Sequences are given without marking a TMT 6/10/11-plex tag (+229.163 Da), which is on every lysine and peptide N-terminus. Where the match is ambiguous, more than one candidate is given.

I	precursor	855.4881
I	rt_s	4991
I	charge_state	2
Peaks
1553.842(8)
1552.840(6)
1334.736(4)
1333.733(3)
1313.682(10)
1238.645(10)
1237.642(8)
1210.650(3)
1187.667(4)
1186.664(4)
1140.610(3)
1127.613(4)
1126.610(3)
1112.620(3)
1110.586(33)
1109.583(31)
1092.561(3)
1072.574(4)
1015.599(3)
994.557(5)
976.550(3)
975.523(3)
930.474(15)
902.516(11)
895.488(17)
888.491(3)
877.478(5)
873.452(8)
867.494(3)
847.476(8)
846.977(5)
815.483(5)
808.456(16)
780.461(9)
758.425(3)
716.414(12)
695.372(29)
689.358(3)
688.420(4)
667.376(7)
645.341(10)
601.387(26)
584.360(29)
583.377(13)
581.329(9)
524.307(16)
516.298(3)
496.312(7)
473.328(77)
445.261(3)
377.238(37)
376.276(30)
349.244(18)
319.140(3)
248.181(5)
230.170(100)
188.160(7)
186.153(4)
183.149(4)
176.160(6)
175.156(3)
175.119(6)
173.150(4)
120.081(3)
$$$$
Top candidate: FFGNLSVDQPK
Assignment confidence: near certain
Modified residues: only the fixed ones | Chemical formula: C74[13C]8H126N16[15N]2O21 | Calculated mass: 1708.9554 Da | Precursor error: +3.7 ppm | Protein match: PTB domain-containing adapter protein ced-6 (ced-6, Q7JUY7) | Position in protein: 93-103 | Species: Drosophila melanogaster | Precursor neutral mass: 1708.962 Da | Order not fixed by the main ion series: none
Peak labels:
230.170 → intact tag
473.328 → y2
377.238 → b1
1110.586 → b8 iso1
1109.583 → b8
376.276 → y1
584.360 → y3-NH3
695.372 → b4
601.387 → y3
349.244 → a1
895.488 → b6
808.456 → b5
524.307 → b2
583.377 → y3-H2O
716.414 → y4
902.516 → y6
1238.645 → b9 iso1
581.329 → b3
780.461 → a5
1237.642 → b9
847.476 → precursor-NH3++ iso1
667.376 → y10++
496.312 → a2
815.483 → y5
846.977 → precursor-NH3++
994.557 → b7
877.478 → b6-H2O
1334.736 → y10 iso1
1187.667 → y9 iso1
1186.664 → y9
319.140 → internal FGN
1015.599 → y7
1092.561 → b8-NH3
1112.620 → y8-NH3
1333.733 → y10
976.550 → b7-H2O
867.494 → a6
120.081 → imm(F)

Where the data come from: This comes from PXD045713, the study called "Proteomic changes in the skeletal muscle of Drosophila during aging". Origin (species): Drosophila melanogaster. Recorded for this sample: run type: fraction series; strain: w1118; material: thorax (skeletal muscle), male; mixed conditions: age 1 week and 8 weeks; fraction: 11. The digest was prepared with trypsin. For these measurements the instrument was Orbitrap Fusion and fragmentation was done by HCD.